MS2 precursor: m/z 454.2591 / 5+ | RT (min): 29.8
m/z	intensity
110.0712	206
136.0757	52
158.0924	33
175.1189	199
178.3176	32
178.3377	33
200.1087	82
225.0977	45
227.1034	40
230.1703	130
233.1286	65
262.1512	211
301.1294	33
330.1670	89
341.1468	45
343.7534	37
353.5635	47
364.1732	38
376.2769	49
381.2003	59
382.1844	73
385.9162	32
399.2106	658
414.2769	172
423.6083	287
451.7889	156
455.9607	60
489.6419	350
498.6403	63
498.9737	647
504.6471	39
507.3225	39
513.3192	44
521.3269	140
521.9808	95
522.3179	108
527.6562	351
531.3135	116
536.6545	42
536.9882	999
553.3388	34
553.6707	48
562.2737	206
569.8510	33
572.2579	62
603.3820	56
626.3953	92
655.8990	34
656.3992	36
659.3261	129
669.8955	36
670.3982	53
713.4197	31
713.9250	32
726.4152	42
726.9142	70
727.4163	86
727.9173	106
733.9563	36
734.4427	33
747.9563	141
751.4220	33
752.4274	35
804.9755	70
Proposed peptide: [TMT6plex]-VK[TMT6plex]TDRPLPENPYHSR (0.99)
Modifications: a TMT 6/10/11-plex tag on the N-terminus and a TMT 6/10/11-plex tag on K2
Monoisotopic mass: 2266.2588 Da
Precursor mass error: +0.1 ppm
Explained intensity: 67%
Species: Homo sapiens
Neutral mass: 2266.259 Da
Marked peaks:
imm(H): 110.0712
imm(Y): 136.0757
y1-NH3: 158.0924
y1: 175.1189
y3++: 200.1087
internal HS: 225.0977
internal PE: 227.1034
intact tag: 230.1703
y2: 262.1512
internal YH: 301.1294
y5++: 330.1670
internal PEN: 341.1468
b2++: 343.7534
b5+++: 353.5635
y3-H2O: 381.2003
y3-NH3: 382.1844
b6+++: 385.9162
y3: 399.2106
b7+++: 423.6083
b4++: 451.7889
b8+++: 455.9607
b9+++: 498.9737
b5-NH3++: 521.3269
b10+++: 536.9882
y4: 562.2737
b6-NH3++: 569.8510
b7-NH3++: 626.3953
y5: 659.3261
b9++: 747.9563
b10++: 804.9755

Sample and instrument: The sample was sourced from Homo sapiens. Sample details: material: cultured cells. The protein sample was treated with trypsin for digestion. Mass spectrometer Orbitrap Fusion Lumos, fragmentation HCD.